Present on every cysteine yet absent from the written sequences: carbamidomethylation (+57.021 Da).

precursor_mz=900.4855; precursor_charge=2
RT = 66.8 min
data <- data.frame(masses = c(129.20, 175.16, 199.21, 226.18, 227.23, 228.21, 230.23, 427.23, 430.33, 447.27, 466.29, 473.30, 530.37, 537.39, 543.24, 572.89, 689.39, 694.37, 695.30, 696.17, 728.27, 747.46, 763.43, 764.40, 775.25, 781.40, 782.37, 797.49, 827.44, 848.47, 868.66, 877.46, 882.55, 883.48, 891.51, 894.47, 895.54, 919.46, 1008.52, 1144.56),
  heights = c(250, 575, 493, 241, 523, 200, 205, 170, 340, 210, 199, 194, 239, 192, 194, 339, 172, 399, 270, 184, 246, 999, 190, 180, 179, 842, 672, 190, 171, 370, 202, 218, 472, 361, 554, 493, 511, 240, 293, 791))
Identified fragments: 175.16: y1 +R; 466.29: y3 +YQ; 537.39: y4 +A; 747.46: y6 +PL; 848.47: y7 +T; 919.46: y8 +A; 1144.56: y10 +PQ; 572.89: y10++; 227.23: b2 +LI; 427.23: b4 +LS; 199.21: a2; 891.51: precursor-H2O++
Hits:
1) LILSNDPQATPLAYQR | almost certain
Molecular formula: C80H130N22O25
Monoisotopic mass: 1798.9577 Da
Precursor mass error: -0.7 ppm
Cleavages seen: 9 of 15
Observed mass: 1798.956 Da
Residues whose order the peaks leave open: L3-S4, N5-D6, P7-Q8, P11-L12, Y14-Q15

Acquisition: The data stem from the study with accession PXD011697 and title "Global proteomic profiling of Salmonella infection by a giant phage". Sample details: organism: Salmonella enterica serovar Typhimurium; material: cells; medium: M9CA medium with glucose. The proteins had been digested by trypsin. Run on Orbitrap Fusion Lumos. Fragment masses are of low resolution, good to about 0.5 m/z.